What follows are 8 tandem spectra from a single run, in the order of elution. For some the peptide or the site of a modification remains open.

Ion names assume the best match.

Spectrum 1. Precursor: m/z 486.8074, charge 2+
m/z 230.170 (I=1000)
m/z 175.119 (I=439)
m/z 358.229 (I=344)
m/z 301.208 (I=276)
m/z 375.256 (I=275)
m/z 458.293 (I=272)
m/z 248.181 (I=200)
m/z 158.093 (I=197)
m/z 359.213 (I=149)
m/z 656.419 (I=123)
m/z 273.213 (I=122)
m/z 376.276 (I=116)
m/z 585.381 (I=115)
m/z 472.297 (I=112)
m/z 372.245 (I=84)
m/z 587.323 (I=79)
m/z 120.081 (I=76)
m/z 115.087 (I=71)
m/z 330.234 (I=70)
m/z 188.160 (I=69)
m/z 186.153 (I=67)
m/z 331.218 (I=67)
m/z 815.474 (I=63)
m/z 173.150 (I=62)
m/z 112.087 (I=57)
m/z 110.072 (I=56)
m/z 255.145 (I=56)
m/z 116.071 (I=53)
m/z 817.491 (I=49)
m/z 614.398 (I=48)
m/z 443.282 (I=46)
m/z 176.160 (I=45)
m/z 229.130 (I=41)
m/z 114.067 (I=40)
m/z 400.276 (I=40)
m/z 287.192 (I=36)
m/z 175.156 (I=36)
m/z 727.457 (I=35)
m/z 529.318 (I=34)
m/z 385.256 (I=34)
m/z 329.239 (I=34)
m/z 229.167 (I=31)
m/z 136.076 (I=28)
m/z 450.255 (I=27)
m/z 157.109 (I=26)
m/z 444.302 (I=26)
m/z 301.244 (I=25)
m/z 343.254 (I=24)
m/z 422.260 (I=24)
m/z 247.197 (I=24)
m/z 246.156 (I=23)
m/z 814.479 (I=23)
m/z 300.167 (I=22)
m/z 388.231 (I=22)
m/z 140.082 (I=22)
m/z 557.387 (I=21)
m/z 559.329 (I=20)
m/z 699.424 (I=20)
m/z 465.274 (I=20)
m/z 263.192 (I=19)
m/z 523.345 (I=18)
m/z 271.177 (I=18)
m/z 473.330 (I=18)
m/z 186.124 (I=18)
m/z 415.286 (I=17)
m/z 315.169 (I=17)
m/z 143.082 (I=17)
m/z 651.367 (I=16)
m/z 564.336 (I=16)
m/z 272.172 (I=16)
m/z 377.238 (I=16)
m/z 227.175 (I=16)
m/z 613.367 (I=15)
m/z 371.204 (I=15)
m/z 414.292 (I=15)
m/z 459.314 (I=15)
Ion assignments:
175.119 y1+ +R
246.156 y2+ +A
388.231 y4+ +AA
614.398 y6+ +LL
359.213 b1+ +[+229.1629]-E
472.297 b2+ +L
585.381 b3+ +L
656.419 b4+ +A
727.457 b5+ +A
157.109 y1-H2O+
158.093 y1-NH3+
229.130 y2-NH3+
300.167 y3-NH3+
371.204 y4-NH3+
331.218 a1+
444.302 a2+
557.387 a3+
112.087 R-NH3 immonium
230.170 whole tag
Best candidate: [+229.1629]-ELLAAAR (moderate, 80%)

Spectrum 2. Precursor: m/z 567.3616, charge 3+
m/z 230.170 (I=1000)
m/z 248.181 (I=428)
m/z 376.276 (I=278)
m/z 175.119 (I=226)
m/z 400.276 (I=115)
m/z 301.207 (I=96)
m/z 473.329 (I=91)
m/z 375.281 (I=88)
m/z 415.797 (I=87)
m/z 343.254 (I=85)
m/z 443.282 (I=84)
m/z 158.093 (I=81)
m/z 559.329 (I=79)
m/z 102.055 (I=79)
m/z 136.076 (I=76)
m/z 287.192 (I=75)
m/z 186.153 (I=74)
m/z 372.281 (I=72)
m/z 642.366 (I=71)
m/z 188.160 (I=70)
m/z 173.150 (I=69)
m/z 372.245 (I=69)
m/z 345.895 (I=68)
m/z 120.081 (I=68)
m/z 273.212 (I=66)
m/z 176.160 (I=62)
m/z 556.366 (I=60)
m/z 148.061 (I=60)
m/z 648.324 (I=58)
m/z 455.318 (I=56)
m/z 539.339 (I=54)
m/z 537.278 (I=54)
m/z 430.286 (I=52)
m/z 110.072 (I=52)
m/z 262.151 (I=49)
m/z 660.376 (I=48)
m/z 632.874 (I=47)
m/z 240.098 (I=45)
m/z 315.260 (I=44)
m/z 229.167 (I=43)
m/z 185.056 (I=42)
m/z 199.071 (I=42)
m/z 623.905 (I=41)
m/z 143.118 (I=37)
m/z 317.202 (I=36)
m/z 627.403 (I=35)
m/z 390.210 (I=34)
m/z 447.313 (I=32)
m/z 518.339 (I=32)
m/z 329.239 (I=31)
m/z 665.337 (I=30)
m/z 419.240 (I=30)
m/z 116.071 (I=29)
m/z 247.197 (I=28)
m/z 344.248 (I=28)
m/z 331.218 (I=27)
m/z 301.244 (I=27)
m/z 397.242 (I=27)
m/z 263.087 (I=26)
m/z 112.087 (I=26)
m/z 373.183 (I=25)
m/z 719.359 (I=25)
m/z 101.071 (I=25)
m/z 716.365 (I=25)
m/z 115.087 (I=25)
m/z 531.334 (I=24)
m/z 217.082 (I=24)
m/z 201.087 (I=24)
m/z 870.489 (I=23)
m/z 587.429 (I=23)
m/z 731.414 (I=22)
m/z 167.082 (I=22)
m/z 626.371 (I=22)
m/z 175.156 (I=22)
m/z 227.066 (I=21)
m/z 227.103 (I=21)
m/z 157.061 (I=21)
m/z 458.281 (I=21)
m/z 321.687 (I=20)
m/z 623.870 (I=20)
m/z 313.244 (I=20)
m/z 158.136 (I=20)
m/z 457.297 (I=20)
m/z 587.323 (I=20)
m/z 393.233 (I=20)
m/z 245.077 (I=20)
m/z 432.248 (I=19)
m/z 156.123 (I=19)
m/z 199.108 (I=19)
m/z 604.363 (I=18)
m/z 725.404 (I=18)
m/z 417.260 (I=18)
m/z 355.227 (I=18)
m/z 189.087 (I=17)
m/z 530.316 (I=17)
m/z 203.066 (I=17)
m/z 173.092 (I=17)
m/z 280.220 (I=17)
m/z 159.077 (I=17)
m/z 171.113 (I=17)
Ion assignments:
376.276 y1+ +K[+229.1629]
473.329 y2+ +P
415.797 y3++ +K[+229.1629]
301.207 b1+ +[+229.1629]-A
372.245 b2+ +A
443.282 b3+ +A
556.366 b4+ +L
627.403 b5+ +A
870.489 b8+ +AGD
455.318 y2-H2O+
273.212 a1+
344.248 a2+
230.170 whole tag
Best candidate: [+229.1629]-AAALAAGDK[+229.1629]PK[+229.1629] (high, 95%)
Share of listed intensity explained: 34% | Backbone bonds with an ion: 8 of 10 | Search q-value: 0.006 | Species: Emiliania huxleyi

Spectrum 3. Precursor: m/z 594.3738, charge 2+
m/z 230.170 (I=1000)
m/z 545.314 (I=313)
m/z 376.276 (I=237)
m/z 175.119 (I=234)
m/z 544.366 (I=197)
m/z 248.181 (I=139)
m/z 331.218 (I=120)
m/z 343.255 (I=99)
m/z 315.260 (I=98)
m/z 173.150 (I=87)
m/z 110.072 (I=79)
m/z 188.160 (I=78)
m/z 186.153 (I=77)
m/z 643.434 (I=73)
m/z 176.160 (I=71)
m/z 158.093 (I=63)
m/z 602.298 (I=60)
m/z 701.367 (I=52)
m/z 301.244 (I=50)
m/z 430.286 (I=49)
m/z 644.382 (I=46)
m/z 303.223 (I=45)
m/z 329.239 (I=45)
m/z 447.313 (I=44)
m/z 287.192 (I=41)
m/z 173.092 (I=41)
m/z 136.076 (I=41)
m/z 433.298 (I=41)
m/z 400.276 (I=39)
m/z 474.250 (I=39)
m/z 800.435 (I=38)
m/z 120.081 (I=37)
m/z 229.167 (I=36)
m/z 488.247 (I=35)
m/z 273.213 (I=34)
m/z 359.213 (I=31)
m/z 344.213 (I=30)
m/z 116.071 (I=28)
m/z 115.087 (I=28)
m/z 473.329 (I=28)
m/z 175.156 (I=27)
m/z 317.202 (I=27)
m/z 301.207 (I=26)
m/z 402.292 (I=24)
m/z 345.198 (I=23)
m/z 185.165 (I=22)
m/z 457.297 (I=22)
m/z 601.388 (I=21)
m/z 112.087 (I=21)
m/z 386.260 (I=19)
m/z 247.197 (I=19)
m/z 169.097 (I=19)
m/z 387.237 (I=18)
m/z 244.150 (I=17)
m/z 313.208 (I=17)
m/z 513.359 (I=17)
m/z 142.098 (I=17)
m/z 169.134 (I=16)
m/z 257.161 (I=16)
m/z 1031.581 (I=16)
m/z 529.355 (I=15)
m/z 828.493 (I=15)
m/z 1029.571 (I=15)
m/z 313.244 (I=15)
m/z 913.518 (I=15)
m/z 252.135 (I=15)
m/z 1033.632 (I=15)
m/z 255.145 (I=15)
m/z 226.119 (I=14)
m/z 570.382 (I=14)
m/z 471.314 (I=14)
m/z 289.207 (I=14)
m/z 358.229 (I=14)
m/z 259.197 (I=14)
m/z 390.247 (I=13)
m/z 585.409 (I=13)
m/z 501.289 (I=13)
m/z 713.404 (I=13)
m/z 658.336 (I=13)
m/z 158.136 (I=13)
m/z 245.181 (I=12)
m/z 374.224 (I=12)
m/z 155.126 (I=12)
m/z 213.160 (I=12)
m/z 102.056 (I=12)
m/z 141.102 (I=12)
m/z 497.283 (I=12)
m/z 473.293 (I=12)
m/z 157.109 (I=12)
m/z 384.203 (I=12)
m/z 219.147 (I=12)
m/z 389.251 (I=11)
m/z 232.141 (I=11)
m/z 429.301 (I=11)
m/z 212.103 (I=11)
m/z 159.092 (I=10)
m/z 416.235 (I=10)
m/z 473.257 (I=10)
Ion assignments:
376.276 y1+ +K[+229.1629]
447.313 y2+ +A
544.366 y3+ +P
643.434 y4+ +V
331.218 b1+ +[+229.1629]-T
430.286 b2+ +V
545.314 b3+ +D
644.382 b4+ +V
429.301 y2-H2O+
303.223 a1+
402.292 a2+
230.170 whole tag
Best candidate: [+229.1629]-TVDVPAK[+229.1629] (high, 90%)
Share of listed intensity explained: 45% | Backbone bonds with an ion: 6 of 6 | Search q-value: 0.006 | Species: Emiliania huxleyi

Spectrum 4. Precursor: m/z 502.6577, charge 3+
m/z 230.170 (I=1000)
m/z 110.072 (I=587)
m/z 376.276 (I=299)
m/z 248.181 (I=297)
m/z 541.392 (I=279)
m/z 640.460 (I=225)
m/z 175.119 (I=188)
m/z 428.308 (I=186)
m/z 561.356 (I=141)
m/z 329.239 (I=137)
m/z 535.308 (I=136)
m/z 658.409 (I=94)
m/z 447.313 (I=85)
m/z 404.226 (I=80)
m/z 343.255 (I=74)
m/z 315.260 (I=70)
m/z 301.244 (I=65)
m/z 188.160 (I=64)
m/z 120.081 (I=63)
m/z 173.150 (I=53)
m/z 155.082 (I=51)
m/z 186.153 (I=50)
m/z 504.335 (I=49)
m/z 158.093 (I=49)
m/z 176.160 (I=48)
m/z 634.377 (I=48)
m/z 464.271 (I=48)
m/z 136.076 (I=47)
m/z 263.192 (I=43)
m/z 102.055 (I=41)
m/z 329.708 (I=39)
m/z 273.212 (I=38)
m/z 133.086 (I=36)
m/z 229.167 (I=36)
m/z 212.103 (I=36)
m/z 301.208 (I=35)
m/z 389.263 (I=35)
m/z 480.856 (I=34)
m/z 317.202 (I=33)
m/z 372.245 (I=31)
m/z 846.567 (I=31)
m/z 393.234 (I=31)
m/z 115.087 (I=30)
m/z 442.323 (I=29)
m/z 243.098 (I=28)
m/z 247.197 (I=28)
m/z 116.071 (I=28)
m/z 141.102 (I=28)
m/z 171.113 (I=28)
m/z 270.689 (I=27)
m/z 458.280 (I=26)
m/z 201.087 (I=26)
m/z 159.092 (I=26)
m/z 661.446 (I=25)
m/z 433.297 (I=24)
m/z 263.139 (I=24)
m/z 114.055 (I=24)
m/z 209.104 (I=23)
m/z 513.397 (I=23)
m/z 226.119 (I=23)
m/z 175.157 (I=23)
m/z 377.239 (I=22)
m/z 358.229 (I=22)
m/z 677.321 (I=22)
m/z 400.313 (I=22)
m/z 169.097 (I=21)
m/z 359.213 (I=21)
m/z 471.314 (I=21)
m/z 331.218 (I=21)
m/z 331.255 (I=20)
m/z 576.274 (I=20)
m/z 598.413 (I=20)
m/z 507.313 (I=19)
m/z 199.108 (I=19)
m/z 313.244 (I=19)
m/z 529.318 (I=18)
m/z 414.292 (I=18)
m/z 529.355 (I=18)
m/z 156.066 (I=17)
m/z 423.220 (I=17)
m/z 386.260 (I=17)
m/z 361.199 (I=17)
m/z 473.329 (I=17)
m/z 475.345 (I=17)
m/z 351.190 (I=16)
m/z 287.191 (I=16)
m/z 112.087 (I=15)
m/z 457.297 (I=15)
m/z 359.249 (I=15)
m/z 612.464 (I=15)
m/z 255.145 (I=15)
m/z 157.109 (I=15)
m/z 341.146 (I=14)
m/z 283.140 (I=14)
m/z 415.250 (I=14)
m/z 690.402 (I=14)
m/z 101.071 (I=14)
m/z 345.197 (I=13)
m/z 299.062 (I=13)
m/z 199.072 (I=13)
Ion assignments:
376.276 y1+ +K[+229.1629]
447.313 y2+ +A
504.335 y3+ +G
561.356 y4+ +G
658.409 y5+ +P
329.708 y5++
329.239 b1+ +[+229.1629]-V
428.308 b2+ +V
541.392 b3+ +I
640.460 b4+ +V
389.263 b5++ +H
359.249 y1-NH3+
301.244 a1+
400.313 a2+
513.397 a3+
612.464 a4+
212.103 int(PGG)
226.119 int(APG)
283.140 int(APGG)
110.072 H immonium
230.170 whole tag
Best candidate: [+229.1629]-VVIVHAPGGAK[+229.1629] (very high, 99%)
Share of listed intensity explained: 55% | Backbone bonds with an ion: 10 of 10 | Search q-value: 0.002 | Species: Emiliania huxleyi

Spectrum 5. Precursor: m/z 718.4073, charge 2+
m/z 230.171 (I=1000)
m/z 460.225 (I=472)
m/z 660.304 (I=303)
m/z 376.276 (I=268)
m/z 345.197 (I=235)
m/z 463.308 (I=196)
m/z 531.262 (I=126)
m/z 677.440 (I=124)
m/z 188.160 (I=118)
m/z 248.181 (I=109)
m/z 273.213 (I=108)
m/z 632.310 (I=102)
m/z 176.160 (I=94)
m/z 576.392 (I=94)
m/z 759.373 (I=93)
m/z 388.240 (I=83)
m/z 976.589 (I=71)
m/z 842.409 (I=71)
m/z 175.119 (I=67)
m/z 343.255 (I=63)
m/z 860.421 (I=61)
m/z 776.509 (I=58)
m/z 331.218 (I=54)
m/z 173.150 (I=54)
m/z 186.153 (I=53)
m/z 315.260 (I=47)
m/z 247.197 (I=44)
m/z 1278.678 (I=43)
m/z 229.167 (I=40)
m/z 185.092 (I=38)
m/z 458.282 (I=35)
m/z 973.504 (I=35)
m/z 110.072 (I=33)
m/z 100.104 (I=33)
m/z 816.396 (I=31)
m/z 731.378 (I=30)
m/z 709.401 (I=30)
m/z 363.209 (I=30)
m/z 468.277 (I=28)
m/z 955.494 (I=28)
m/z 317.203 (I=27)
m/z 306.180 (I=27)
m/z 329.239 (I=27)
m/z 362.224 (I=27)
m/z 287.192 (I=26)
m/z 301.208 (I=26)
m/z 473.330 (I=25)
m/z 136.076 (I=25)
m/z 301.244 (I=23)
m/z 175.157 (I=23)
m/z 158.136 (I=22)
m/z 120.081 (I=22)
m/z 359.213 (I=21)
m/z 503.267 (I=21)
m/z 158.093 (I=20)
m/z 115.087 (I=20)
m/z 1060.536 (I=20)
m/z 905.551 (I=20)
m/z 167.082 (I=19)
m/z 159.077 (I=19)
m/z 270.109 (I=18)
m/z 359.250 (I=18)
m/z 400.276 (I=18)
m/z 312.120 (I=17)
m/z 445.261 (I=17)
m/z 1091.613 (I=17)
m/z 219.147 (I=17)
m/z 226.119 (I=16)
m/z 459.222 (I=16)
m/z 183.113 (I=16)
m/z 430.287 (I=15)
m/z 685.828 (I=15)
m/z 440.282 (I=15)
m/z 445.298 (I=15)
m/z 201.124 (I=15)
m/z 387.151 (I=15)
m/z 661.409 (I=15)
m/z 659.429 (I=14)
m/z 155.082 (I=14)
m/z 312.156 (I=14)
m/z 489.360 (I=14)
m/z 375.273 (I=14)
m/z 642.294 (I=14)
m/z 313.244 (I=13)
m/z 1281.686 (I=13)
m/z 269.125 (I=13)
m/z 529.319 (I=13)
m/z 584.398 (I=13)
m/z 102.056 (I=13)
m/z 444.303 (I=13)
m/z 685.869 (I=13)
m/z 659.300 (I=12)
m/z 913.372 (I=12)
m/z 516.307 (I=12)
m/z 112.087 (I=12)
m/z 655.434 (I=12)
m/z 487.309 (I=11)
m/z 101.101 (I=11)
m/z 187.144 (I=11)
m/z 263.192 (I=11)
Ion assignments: -
Best candidate: none found

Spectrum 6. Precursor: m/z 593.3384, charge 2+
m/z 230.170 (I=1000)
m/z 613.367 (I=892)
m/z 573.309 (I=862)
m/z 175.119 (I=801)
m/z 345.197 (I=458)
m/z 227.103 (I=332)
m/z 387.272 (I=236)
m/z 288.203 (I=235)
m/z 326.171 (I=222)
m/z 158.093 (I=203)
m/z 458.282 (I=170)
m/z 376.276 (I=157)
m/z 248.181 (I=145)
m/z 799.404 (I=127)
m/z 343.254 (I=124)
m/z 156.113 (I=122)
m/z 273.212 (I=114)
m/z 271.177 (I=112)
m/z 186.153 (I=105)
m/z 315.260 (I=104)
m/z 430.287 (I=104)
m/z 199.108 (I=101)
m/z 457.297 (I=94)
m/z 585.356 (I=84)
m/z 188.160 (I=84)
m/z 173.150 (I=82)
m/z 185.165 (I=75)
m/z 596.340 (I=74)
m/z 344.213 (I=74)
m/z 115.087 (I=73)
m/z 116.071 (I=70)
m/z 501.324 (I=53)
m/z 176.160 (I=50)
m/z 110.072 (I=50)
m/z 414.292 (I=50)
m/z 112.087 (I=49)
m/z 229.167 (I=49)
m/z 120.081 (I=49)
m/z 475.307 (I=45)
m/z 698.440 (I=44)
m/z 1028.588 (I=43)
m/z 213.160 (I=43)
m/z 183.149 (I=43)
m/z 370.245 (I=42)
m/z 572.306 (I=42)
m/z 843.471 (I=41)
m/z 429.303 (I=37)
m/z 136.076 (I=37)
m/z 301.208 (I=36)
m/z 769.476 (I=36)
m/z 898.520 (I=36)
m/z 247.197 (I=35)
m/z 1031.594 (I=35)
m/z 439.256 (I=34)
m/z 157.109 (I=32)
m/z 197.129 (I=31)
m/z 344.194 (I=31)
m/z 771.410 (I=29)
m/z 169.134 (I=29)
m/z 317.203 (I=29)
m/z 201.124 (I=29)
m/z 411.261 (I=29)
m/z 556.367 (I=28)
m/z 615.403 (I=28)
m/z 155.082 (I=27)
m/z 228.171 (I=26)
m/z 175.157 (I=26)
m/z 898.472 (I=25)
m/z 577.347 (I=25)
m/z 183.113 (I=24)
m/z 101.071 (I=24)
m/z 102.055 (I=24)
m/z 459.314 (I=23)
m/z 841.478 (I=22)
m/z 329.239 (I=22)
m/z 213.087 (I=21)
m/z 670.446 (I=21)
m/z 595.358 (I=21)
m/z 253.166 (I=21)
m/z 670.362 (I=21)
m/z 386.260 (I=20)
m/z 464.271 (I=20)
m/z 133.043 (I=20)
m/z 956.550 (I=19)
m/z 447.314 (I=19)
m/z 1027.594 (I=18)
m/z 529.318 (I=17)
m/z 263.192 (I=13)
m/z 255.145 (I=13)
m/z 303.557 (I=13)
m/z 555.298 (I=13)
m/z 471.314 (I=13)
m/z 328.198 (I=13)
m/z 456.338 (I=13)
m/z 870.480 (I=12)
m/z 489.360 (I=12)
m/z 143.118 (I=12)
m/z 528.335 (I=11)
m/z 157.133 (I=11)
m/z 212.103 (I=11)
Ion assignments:
175.119 y1+ +R
288.203 y2+ +L
387.272 y3+ +V
613.367 y5+ +PE
841.478 y7+ +LD
345.197 b1+ +[+229.1629]-D
458.282 b2+ +L
573.309 b3+ +D
670.362 b4+ +P
799.404 b5+ +E
898.472 b6+ +V
157.109 y1-H2O+
158.093 y1-NH3+
271.177 y2-NH3+
370.245 y3-NH3+
595.358 y5-H2O+
596.340 y5-NH3+
555.298 b3-H2O+
317.203 a1+
430.287 a2+
771.410 a5+
870.480 a6+
185.165 int(VL-CO)
199.108 int(PE-CO)
213.087 int(DP)
213.160 int(VL)
227.103 int(PE)
326.171 int(LDP)
439.256 int(PEVL)
102.055 E immonium
112.087 R-NH3 immonium
230.170 whole tag
Best candidate: [+229.1629]-DLDPEVLR (high, 95%)
Share of listed intensity explained: 69% | Backbone bonds with an ion: 7 of 7 | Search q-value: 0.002

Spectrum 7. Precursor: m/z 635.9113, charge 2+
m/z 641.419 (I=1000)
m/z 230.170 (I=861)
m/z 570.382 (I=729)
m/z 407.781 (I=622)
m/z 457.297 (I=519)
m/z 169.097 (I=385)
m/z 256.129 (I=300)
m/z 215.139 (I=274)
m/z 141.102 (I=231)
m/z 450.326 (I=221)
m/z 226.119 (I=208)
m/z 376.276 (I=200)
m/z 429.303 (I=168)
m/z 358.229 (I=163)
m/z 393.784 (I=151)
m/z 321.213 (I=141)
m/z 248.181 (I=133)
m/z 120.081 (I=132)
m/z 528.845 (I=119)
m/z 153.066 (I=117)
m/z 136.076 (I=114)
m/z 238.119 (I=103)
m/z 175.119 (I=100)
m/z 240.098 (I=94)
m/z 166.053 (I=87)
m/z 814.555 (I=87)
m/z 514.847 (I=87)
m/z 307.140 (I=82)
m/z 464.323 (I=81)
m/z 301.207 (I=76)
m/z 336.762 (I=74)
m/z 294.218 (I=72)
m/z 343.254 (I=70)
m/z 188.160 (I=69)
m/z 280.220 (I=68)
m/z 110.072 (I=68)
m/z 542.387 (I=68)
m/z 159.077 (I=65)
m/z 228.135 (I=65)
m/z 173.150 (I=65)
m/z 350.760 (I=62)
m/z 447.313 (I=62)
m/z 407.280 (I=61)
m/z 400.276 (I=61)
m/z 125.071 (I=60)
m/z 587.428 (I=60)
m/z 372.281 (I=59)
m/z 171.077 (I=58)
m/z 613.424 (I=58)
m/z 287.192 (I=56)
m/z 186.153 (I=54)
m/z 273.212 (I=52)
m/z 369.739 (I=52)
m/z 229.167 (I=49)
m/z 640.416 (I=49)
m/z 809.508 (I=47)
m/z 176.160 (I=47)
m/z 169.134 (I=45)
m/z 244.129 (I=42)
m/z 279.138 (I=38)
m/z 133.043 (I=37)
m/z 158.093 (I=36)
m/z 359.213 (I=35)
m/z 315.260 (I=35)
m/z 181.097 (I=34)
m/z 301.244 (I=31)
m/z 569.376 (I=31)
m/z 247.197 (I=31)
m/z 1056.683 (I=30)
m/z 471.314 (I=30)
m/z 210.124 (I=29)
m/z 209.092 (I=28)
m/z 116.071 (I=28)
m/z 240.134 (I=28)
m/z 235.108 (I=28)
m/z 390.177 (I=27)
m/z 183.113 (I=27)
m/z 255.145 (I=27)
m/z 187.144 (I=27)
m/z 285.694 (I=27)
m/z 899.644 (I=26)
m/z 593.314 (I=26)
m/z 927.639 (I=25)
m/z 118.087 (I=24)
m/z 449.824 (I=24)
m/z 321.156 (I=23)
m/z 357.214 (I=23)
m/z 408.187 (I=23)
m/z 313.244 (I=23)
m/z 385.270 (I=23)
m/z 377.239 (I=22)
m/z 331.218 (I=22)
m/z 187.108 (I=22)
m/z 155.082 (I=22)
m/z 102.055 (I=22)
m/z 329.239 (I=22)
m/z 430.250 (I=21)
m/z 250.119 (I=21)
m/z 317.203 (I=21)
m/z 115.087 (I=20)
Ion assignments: -
Best candidate: no reliable match

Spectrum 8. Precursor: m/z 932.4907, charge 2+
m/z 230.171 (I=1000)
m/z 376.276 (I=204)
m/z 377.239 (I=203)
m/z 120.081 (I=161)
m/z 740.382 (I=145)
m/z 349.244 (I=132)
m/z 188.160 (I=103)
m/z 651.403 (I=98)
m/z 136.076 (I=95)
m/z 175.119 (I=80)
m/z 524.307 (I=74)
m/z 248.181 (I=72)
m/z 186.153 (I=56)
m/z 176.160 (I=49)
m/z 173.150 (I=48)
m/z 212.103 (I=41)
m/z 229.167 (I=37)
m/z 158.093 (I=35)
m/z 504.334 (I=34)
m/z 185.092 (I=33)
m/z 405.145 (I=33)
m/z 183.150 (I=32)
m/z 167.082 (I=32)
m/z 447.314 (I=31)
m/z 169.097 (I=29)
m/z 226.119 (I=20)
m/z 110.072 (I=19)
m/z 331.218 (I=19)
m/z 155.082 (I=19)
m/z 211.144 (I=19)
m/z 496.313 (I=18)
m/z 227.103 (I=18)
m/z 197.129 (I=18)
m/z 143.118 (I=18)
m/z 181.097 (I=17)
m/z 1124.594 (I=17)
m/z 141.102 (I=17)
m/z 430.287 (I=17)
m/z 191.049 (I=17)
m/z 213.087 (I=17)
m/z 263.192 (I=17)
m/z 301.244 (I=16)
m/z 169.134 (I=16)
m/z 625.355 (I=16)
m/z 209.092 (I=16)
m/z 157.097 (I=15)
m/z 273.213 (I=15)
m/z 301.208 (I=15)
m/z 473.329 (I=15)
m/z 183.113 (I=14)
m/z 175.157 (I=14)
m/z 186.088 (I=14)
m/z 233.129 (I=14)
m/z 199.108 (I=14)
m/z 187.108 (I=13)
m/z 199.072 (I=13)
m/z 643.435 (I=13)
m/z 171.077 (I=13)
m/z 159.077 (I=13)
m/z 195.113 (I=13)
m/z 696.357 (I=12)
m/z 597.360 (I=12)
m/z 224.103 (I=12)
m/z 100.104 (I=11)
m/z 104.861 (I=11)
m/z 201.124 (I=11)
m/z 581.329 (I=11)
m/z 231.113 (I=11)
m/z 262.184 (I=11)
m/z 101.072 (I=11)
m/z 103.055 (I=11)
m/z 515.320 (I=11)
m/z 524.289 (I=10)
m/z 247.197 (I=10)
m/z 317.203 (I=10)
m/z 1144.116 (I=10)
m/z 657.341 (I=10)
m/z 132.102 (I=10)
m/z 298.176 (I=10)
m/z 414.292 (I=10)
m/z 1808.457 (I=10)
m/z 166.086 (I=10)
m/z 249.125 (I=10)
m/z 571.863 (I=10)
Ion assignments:
376.276 y1+ +K[+229.1629]
504.334 y2+ +Q
651.403 y3+ +F
1124.594 y7+
377.239 b1+ +[+229.1629]-F
524.307 b2+ +F
625.355 b3+ +T
740.382 b4+ +D
349.244 a1+
496.313 a2+
597.360 a3+
101.072 Q immonium
120.081 F immonium
230.171 whole tag
Best candidate: [+229.1629]-FFTDPNFDFQK[+229.1629] (high, 85%)
Share of listed intensity explained: 58% | Backbone bonds with an ion: 7 of 10 | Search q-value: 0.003

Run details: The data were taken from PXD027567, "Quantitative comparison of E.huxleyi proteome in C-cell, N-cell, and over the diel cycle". organism=Emiliania huxleyi. Proteins were cut into peptides with trypsin. Peptides were fragmented with HCD and the spectra were recorded on Q Exactive HF.